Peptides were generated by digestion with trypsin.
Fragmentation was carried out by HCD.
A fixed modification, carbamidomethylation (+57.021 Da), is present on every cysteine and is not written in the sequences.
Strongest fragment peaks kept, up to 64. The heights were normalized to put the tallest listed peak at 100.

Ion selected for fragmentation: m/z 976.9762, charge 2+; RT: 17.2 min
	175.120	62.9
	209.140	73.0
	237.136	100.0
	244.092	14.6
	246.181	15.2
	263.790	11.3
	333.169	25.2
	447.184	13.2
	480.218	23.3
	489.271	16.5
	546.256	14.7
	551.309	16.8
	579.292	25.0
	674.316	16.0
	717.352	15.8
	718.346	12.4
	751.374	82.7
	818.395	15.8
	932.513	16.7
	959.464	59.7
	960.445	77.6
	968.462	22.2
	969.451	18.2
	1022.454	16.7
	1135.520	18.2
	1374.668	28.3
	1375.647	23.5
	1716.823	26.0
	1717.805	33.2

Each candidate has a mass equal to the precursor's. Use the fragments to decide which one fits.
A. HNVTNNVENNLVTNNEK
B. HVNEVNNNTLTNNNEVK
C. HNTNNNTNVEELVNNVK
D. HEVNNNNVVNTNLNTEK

Option B. In terms of matched b and y ions, the counts are 2 for A, 10 for B, 1 for C and 1 for D.

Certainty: firm
Peak labels: a2 = 209.140 | b2 = 237.136 | int. NE = 244.092 | y2 = 246.181 | b3-18 = 333.169 | b4 = 480.218 | y4 = 489.271 | b5 = 579.292 | y6 = 717.352 | y7 = 818.395 | p-17(2+) = 968.462 | b9 = 1022.454 | y12 = 1374.668 | y15 = 1716.823